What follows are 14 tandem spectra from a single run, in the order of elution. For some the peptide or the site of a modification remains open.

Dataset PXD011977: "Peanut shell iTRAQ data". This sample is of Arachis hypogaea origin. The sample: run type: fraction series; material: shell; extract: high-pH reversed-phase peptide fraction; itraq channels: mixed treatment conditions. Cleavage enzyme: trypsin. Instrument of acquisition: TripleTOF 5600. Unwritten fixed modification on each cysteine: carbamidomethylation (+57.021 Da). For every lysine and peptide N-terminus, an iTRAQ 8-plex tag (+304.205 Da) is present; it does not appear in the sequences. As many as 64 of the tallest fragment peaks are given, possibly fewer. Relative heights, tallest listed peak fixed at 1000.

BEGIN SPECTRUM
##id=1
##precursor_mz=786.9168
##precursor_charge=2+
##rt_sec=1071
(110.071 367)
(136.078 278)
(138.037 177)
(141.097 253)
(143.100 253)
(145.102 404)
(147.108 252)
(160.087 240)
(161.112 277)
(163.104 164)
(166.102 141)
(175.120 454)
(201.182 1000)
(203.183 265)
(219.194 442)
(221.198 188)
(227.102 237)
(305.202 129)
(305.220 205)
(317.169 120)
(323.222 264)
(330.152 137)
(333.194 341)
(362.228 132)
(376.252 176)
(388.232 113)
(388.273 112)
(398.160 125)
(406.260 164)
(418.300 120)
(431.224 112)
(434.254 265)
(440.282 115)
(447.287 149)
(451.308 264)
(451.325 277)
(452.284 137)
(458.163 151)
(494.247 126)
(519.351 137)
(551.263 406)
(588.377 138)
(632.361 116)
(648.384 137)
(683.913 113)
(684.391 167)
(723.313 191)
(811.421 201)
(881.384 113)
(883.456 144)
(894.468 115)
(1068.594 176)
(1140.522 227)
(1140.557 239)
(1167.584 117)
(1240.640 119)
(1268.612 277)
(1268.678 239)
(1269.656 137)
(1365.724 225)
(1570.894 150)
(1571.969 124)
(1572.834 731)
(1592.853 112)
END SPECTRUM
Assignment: TLENSLYDASR - probable, 90%
Order not fixed by the main ion series: N4-D8, A9-S10
Peak assignments: 136.078 is imm. Y, 175.120 is y_1, 333.194 is y_3, 406.260 is b_1, 519.351 is b_2, 648.384 is b_3, 1167.584 is y_10, 1240.640 is b_8

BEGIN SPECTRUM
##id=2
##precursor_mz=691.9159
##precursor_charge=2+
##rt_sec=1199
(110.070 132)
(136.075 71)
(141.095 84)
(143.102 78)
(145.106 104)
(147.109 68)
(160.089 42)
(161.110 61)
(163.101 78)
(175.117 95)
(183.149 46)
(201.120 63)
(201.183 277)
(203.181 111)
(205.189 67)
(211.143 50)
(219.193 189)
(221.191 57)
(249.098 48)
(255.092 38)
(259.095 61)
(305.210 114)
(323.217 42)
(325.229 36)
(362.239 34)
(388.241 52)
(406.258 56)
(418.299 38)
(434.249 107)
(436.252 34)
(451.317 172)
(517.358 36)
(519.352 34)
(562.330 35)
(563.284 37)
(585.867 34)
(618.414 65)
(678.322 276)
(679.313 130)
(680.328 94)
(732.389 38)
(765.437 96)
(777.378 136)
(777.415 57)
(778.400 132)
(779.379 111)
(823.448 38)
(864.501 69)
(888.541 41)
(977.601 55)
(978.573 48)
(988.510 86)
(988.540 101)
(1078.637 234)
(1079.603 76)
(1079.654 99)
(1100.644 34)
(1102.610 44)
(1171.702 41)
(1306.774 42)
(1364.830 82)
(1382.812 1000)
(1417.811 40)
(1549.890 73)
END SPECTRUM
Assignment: TLVVQYSIR - probable, 90%
Order not fixed by the main ion series: V4-I8
Peak assignments: 136.075 is imm. Y, 175.117 is y_1, 406.258 is b_1, 519.352 is b_2, 618.414 is b_3, 765.437 is y_6, 864.501 is y_7, 977.601 is y_8

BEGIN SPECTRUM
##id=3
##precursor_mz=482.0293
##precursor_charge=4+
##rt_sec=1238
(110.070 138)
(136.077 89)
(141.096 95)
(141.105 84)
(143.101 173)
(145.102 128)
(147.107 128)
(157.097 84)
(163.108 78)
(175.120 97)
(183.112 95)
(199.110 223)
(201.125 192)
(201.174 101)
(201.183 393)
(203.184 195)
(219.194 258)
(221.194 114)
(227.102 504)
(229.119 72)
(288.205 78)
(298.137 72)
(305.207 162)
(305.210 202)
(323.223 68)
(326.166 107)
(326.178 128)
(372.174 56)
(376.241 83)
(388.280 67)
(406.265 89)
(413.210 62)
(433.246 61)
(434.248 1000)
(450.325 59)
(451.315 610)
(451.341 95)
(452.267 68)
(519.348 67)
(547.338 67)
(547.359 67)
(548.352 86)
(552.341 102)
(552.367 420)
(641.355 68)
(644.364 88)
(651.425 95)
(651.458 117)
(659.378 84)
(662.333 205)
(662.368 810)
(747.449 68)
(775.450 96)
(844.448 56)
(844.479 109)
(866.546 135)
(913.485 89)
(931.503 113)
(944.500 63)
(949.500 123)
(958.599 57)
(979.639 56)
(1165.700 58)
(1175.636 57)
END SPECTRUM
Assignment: ELDLSSPEVVTK - confident, 99%
Order not fixed by the main ion series: P7-V9
Peak assignments: 305.210 is cleaved tag, 406.265 is a_1, 434.248 is b_1, 451.315 is y_1, 519.348 is a_2, 547.338 is b_2, 552.367 is y_2, 644.364 is b_3-H2O, 651.425 is y_3, 662.368 is b_3, 747.449 is a_4, 775.450 is b_4, 844.479 is b_5-H2O, 931.503 is b_6-H2O, 949.500 is b_6, 958.599 is y_6-H2O

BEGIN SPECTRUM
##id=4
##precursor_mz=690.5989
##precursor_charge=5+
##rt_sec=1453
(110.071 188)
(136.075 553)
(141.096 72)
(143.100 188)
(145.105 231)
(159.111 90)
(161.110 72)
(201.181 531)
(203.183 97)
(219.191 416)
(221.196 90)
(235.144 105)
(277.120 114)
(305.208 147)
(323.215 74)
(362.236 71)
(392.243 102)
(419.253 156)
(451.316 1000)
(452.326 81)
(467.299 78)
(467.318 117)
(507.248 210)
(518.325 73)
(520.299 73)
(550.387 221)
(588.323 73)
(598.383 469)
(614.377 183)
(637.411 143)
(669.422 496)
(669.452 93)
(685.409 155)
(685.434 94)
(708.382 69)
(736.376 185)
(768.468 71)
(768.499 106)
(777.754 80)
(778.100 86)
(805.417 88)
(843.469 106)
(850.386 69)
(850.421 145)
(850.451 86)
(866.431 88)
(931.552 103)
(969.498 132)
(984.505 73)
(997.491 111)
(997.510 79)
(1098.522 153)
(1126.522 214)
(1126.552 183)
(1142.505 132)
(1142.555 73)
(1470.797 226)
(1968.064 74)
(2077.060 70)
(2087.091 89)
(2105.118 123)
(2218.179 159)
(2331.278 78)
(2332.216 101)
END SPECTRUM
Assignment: NVNSDGFKPNAQSHLLPVLATSVK - probable, 90%
Order not fixed by the main ion series: N3-K8, P9-S13, P17-T21
Peak assignments: 110.071 is imm. H, 419.253 is b_1, 451.316 is y_1, 518.325 is b_2, 550.387 is y_2, 637.411 is y_3, 777.754 is b_16^3+, 984.505 is b_13^2+, 1470.797 is b_8, 1968.064 is b_13, 2087.091 is b_14-H2O, 2105.118 is b_14, 2218.179 is b_15, 2331.278 is b_16

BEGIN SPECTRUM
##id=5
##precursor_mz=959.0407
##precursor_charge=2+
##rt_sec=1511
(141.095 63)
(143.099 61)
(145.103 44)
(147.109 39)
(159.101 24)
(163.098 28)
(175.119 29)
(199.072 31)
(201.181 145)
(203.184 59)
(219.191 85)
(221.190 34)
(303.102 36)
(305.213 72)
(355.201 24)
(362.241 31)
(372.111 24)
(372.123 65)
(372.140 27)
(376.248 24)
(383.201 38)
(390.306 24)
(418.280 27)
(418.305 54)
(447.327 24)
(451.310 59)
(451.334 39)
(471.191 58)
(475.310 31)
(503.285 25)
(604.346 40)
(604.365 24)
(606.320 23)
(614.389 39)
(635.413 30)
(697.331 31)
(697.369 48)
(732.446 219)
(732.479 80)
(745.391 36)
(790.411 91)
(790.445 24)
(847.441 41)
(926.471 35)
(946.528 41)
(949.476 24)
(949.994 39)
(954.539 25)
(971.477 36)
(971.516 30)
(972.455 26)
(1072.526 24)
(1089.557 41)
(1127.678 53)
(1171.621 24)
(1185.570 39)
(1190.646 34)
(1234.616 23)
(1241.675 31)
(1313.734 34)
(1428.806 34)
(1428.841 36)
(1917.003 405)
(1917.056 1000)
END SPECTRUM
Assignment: GIEADGIETLYK - probable, 90%
From protein: Large ribosomal subunit protein uL18 C-terminal eukaryotes domain-containing protein (Ahy_B02g057460, A0A445ACF8)
Taxon: Arachis hypogaea
Order not fixed by the main ion series: A4-D5, I7-E8, T9-L10
Peak assignments: 305.213 is cleaved tag, 362.241 is b_1, 447.327 is a_2, 451.310 is y_1, 475.310 is b_2, 604.365 is b_3, 614.389 is y_2, 790.411 is b_5, 847.441 is b_6, 1089.557 is b_8, 1127.678 is y_7, 1313.734 is y_9

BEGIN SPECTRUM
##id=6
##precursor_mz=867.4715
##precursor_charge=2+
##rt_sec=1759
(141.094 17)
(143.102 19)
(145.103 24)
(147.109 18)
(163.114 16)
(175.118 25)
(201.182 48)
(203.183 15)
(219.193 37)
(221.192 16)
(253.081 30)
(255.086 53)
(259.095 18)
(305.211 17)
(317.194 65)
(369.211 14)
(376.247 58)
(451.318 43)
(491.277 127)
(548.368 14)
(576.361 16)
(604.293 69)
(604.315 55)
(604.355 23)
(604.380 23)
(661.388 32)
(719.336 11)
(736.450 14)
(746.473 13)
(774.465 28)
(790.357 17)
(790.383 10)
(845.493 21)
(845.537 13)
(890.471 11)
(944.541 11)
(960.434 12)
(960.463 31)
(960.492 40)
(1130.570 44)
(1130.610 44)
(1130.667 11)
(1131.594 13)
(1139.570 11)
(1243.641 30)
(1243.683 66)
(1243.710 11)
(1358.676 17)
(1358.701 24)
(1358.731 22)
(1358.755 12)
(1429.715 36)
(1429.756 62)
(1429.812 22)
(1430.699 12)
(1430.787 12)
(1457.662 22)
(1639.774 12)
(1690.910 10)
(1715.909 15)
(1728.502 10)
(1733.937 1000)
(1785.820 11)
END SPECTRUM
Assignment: ADIGIAVADATDAAR - confident, 99%
Order not fixed by the main ion series: A10-D12
Peak assignments: 175.118 is y_1, 305.211 is cleaved tag, 317.194 is y_3, 376.247 is b_1, 491.277 is b_2, 576.361 is a_3, 604.315 is y_6, 604.355 is b_3, 661.388 is b_4, 719.336 is y_7, 746.473 is a_5, 774.465 is b_5, 790.357 is y_8, 845.493 is b_6, 960.463 is y_10, 1130.570 is y_12, 1243.683 is y_13, 1358.701 is y_14, 1733.937 is precursor

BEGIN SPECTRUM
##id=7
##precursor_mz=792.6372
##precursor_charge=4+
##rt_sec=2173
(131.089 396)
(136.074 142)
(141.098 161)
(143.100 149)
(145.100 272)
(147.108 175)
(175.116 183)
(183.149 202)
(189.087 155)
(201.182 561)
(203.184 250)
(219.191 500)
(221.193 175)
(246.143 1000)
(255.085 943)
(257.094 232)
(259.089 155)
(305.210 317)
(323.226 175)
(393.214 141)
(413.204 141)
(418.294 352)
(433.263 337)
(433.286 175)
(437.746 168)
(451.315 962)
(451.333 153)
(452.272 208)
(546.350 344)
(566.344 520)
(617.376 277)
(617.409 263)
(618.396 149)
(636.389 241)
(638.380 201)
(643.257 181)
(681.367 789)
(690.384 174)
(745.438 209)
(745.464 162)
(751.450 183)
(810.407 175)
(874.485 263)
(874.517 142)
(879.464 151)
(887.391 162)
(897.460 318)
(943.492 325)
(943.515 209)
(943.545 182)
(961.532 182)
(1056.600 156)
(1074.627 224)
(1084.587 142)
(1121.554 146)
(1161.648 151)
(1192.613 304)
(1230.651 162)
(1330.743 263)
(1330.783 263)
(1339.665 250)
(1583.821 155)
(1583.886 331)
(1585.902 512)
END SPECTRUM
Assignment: QLAQESLSSFPLSDDDSFSENDK - probable, 90%
Order not fixed by the main ion series: A3-Q4, S9-N21
Peak assignments: 305.210 is cleaved tag, 413.204 is internal-PLSD, 433.263 is b_1, 451.315 is y_1, 546.350 is b_2, 566.344 is y_2, 643.257 is internal-PLSDDD, 745.464 is b_4, 874.485 is b_5, 943.515 is b_6-H2O, 961.532 is b_6, 1056.600 is b_7-H2O, 1074.627 is b_7, 1161.648 is b_8, 1230.651 is b_9-H2O

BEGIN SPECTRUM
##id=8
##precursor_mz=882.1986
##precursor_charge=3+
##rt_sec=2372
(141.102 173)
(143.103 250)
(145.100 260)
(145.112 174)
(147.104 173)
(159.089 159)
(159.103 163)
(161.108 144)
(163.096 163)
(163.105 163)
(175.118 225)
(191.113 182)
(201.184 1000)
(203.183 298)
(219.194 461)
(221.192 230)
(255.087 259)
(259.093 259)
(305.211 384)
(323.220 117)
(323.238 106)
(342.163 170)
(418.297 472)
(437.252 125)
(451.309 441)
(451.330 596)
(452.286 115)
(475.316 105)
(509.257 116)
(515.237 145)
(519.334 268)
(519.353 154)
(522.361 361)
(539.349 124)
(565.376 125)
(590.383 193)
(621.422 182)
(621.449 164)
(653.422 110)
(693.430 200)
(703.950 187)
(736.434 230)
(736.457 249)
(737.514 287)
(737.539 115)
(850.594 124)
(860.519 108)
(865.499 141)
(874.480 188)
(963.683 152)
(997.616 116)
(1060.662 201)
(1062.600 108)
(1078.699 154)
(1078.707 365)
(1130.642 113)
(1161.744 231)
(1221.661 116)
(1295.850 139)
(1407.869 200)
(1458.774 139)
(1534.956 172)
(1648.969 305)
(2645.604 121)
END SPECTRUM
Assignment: KLLDTVQQNLFDVAK - confident, 99%
Order not fixed by the main ion series: V6-Q7, L10-F11, A14-K15
Peak assignments: 305.211 is cleaved tag, 522.361 is y_2, 590.383 is b_5^2+, 621.422 is y_3, 703.950 is b_7^2+, 736.457 is y_4, 737.514 is b_1, 850.594 is b_2, 865.499 is y_5-H2O, 963.683 is b_3, 1078.707 is b_4, 1161.744 is b_5-H2O, 1221.661 is y_8-NH3, 1534.956 is b_8, 1648.969 is b_9

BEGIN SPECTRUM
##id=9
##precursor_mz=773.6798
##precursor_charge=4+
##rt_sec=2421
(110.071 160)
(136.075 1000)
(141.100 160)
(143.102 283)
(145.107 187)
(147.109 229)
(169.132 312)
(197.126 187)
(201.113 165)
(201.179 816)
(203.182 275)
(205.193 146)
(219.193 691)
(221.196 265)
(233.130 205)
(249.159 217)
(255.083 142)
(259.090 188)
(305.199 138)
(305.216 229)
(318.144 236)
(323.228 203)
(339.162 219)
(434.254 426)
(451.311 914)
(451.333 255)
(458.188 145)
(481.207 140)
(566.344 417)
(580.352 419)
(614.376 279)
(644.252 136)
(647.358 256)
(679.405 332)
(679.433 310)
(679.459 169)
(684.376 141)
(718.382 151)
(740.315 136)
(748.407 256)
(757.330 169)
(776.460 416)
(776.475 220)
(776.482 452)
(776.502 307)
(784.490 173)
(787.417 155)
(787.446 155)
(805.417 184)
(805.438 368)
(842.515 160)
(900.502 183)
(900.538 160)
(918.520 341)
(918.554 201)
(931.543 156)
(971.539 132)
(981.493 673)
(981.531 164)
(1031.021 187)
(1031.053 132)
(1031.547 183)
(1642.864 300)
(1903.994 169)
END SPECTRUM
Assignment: ELEEKEEFFDGVIAAPVEK - confident, 99%
Order not fixed by the main ion series: L2-E4, K5-E7, F9-G11
Peak assignments: 434.254 is b_1, 451.311 is y_1, 580.352 is y_2, 679.433 is y_3, 748.407 is b_7^2+, 776.482 is y_4, 787.417 is b_4-H2O, 805.417 is b_4, 900.538 is y_6-H2O, 918.554 is y_6, 981.493 is b_11^2+, 1031.021 is b_12^2+, 1642.864 is b_8

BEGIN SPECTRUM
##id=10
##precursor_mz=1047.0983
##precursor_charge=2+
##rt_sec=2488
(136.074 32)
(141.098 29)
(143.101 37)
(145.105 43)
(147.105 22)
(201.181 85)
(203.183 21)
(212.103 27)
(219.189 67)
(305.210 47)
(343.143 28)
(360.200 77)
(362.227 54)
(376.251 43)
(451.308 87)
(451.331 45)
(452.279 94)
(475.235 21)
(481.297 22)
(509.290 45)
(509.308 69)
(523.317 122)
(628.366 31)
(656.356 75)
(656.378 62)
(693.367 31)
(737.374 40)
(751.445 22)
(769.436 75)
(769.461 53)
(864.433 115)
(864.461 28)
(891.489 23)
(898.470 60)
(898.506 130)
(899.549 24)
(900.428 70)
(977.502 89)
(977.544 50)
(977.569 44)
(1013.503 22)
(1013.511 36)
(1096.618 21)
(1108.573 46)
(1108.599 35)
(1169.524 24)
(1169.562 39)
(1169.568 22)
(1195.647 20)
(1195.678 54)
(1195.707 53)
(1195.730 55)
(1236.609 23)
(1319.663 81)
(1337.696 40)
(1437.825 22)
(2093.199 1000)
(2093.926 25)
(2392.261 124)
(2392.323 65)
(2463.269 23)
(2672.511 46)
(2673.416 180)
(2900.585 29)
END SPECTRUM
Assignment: GFFIEPTVFSNVK - probable, 90%
From protein: aldehyde dehydrogenase (NAD(+)) (Ahy_B01g054897, A0A445AUI1)
Taxon: Arachis hypogaea
Order not fixed by the main ion series: G1-F2, P6-T7, F9-K13
Peak assignments: 509.308 is b_2, 656.378 is b_3, 751.445 is b_4-H2O, 769.461 is b_4, 898.506 is b_5, 977.544 is b_6-H2O, 1096.618 is b_7, 1195.678 is b_8, 1195.707 is y_8, 1437.825 is y_10, 2093.199 is precursor

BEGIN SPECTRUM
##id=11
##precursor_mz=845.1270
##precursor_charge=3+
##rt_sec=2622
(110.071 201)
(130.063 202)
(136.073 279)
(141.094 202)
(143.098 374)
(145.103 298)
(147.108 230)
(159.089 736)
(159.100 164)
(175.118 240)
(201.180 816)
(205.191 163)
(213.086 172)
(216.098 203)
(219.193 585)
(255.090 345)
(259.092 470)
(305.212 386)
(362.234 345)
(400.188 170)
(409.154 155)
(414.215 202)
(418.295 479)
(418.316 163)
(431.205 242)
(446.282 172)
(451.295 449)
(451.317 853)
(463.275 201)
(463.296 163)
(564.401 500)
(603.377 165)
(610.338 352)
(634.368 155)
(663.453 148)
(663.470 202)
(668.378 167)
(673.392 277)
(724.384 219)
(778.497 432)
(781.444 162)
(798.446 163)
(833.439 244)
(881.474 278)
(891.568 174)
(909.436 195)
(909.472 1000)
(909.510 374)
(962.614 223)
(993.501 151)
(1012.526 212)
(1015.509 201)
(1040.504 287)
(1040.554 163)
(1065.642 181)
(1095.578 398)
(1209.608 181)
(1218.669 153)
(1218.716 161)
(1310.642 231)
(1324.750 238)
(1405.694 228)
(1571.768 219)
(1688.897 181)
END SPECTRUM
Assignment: GTFGGGQWNTNFALDVIK - confident, 99%
Order not fixed by the main ion series: F3-G5, G6-Q7, W8-N9, N11-F12, A13-L14
Peak assignments: 159.089 is imm. W, 305.212 is cleaved tag, 362.234 is b_1, 451.317 is y_1, 463.275 is b_2, 564.401 is y_2, 663.470 is y_3, 724.384 is b_5, 778.497 is y_4, 881.474 is a_7, 909.472 is b_7, 962.614 is y_6, 1209.608 is b_9, 1310.642 is b_10, 1571.768 is b_12

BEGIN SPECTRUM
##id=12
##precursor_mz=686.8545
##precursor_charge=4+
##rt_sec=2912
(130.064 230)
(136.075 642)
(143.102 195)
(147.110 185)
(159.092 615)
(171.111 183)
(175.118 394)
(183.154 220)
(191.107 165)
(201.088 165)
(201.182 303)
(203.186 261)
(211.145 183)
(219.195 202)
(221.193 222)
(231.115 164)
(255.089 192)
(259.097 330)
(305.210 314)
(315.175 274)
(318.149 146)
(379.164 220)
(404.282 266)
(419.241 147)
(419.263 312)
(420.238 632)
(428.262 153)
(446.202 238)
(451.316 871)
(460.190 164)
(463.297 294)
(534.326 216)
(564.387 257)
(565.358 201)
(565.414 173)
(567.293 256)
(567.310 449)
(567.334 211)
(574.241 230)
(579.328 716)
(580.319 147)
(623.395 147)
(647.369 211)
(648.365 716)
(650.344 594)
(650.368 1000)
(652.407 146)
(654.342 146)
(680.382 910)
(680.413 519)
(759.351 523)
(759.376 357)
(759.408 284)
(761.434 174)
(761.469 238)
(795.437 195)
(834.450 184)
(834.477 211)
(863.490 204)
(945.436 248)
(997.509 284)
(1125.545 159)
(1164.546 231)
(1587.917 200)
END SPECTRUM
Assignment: NFLPGYQQAVTGDWNVAGIAYR - possible, 60%
Peak assignments: 136.075 is imm. Y, 159.092 is imm. W, 175.118 is y_1, 419.263 is b_1, 579.328 is y_5, 650.368 is y_6, 863.490 is y_8

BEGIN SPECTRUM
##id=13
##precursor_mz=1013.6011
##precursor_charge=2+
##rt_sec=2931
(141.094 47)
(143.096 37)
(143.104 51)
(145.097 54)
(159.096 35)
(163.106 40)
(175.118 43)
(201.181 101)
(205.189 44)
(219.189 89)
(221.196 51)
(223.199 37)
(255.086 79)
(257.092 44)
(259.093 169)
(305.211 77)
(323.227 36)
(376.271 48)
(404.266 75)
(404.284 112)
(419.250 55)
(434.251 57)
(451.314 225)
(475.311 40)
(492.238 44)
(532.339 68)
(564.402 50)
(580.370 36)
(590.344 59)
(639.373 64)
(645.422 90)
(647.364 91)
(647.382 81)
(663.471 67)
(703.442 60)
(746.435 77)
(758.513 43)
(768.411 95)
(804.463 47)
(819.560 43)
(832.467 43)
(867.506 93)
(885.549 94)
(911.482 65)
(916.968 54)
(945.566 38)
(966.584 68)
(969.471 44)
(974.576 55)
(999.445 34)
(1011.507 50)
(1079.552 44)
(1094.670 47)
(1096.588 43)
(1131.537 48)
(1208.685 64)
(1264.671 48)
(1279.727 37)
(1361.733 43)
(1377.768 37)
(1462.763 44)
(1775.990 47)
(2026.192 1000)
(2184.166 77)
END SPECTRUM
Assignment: VAGDVWFGAGVVLK - confident, 99%
From protein: UTP--glucose-1-phosphate uridylyltransferase (Ahy_A03g011249, A0A445DQ58)
Taxon: Arachis hypogaea
Order not fixed by the main ion series: F7-A9
Peak assignments: 305.211 is cleaved tag, 404.284 is b_1, 451.314 is y_1, 475.311 is b_2, 532.339 is b_3, 564.402 is y_2, 647.364 is b_4, 663.471 is y_3, 746.435 is b_5, 819.560 is y_5, 1094.670 is y_8, 1264.671 is b_10, 2026.192 is precursor

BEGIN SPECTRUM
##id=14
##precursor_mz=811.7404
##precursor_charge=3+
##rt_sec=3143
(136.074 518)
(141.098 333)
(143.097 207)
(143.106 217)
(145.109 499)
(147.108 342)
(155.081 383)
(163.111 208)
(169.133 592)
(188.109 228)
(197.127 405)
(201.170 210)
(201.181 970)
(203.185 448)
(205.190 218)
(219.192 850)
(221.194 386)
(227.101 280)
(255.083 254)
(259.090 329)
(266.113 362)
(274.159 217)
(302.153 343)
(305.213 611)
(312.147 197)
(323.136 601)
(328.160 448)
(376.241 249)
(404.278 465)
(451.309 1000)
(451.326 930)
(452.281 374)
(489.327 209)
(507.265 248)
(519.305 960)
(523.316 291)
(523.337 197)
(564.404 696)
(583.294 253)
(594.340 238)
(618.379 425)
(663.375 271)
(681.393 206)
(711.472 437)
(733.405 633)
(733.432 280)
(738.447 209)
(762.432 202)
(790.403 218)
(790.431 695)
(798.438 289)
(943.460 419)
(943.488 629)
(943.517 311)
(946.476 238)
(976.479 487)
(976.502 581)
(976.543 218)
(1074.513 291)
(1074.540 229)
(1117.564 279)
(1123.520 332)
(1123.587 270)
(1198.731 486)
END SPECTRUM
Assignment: FAASFDMPGFLM[Oxidation]SEMK - probable, 85%
Order not fixed by the main ion series: A3-S4, F5-D6, P8-M12, S13-M15
Peak assignments: 305.213 is cleaved tag, 451.326 is y_1, 452.281 is b_1, 523.316 is b_2, 663.375 is b_4-H2O, 681.393 is b_4, 798.438 is y_4, 943.488 is b_6, 1074.513 is b_7